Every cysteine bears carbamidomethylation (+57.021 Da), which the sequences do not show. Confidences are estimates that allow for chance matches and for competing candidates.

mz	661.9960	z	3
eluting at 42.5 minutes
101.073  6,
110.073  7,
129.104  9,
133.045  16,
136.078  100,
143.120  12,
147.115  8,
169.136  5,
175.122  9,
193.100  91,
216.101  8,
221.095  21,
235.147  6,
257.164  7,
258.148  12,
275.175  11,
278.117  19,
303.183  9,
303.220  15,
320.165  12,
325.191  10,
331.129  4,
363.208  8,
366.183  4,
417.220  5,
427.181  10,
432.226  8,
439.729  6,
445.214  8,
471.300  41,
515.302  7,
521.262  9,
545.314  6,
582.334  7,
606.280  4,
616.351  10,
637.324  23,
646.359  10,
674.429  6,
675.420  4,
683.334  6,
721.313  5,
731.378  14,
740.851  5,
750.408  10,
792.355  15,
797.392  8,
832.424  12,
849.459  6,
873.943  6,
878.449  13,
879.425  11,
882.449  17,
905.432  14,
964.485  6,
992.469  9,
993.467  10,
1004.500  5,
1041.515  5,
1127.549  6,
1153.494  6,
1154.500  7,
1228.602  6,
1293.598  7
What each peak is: y1 (147.12); y2 (275.18); y4 (471.30); y7 (849.46); y8 (964.49); y9 (1127.55); y10 (1228.60); y11^2+ (683.33); y12^2+ (740.85); y13^2+ (797.39); y15^2+ (882.45); b2 (221.10); b3 (278.12); y1-H2O (129.10); y2-H2O (257.16); y2-NH3 (258.15); y5-NH3 (582.33); y7-NH3 (832.42); a2 (193.10); int. QPV (325.19); int. IN(+0.98)H (366.18); immonium Q (101.07); immonium H (110.07); immonium Y (136.08)
First choice: GYGIIN(+0.98)HTYDSYQPVQK
Est. probability: 99%
Monoisotopic mass: 1982.9374 Da
Precursor mass error: +14.5 ppm
Backbone bonds with an ion: 12 of 16
Organism: Brochothrix thermosphacta
Stretches of unproven order: G1-Y2, S11-Q13, P14-V15

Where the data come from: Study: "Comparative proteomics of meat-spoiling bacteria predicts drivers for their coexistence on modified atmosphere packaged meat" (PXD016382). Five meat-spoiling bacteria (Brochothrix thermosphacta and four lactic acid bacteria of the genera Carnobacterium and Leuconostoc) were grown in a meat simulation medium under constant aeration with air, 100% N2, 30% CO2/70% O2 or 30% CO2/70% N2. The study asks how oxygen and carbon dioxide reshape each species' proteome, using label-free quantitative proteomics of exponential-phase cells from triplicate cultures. The sample: material: bacterial cells; medium: meat simulation medium; time: exponential growth phase. The protein sample was treated with trypsin for digestion. MS2 spectra: HCD, acquired on Q Exactive HF-X.